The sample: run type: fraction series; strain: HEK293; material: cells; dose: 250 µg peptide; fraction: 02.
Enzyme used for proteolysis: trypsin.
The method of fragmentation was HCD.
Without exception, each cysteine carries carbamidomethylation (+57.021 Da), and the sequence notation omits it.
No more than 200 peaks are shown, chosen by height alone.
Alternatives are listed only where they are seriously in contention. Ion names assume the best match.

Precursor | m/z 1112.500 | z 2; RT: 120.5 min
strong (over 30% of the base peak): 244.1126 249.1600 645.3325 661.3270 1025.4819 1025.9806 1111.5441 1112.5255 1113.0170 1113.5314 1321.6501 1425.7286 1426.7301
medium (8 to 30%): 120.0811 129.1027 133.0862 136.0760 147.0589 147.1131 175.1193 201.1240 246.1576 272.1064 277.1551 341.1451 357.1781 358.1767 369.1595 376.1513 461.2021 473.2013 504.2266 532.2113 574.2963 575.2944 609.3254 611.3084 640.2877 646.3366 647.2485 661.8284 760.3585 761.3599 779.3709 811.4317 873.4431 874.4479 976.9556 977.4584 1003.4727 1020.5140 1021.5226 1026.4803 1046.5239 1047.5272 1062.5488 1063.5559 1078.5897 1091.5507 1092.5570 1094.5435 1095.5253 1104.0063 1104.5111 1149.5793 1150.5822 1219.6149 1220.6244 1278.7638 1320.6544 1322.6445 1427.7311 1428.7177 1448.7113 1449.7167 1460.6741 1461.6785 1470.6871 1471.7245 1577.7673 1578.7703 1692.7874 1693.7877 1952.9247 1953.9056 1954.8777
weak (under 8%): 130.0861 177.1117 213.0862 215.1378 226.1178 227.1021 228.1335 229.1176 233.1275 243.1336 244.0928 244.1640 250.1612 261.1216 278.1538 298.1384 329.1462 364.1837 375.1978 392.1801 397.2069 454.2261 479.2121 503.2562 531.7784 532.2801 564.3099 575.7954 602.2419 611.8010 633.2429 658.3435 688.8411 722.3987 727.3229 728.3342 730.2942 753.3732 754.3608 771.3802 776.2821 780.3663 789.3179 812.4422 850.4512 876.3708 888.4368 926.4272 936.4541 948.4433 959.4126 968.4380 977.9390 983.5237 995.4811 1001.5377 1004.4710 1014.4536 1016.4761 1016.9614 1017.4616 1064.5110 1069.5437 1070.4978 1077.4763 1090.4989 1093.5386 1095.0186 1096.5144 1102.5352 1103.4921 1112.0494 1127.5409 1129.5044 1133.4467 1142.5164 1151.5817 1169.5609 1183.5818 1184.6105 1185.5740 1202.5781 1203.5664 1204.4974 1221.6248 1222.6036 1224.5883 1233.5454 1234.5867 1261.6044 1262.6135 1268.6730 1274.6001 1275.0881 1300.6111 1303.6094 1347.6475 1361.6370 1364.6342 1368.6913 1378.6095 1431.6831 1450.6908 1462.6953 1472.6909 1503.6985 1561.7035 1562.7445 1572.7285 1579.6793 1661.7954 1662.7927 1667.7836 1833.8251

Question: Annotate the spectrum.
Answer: 120.08 Imm-F, 136.08 Imm-Y, 147.06 a1, 175.12 y1, 201.12 internal-ID-CO, 229.12 internal-ID, 233.13 internal-PY-CO, 244.11 a2, 246.16 y2, 261.12 internal-PY, 272.11 b2, 329.15 internal-AQE, 358.18 y3-NH3, 369.16 b3, 375.20 y3, 376.15 internal-PYD, 473.20 internal-PPYD, 503.26 y4, 574.30 y5, 575.29 y5 M+1, 645.33 y6, 646.34 y6 M+1, 647.25 b5, 760.36 y7, 761.36 y7 M+1, 873.44 y8, 874.45 y8 M+1, 968.44 y17-NH3^2, 976.96 y17^2, 977.46 y17^2 M+1, 1016.48 y18-H2O^2, 1016.96 y18-NH3^2, 1017.46 y18-NH3^2 M+1, 1020.51 y9, 1021.52 y9 M+1, 1025.48 y18^2, 1025.98 y18^2 M+1, 1026.48 y18^2 M+2, 1091.55 y10, 1092.56 y10 M+1, 1103.49 precursor-H2O^2, 1133.45 b9, 1202.58 y11-NH3, 1204.50 b10, 1219.61 y11, 1220.62 y11 M+1, 1221.62 y11 M+2, 1320.65 y12, 1431.68 y13-NH3, 1448.71 y13, 1449.72 y13 M+1, 1577.77 y14, 1578.77 y14 M+1, 1579.68 b13, 1692.79 y15, 1693.79 y15 M+1

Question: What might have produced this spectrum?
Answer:
- [Carbamyl]-MPPYDEQTQAFIDAAQEAR 99%

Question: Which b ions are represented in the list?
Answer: b2, b3, b5, b9, b10 and b13.

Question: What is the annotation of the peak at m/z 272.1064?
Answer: m/z 272.1064 is identified as b2, representing the first 2 residues (MP), charge 1+.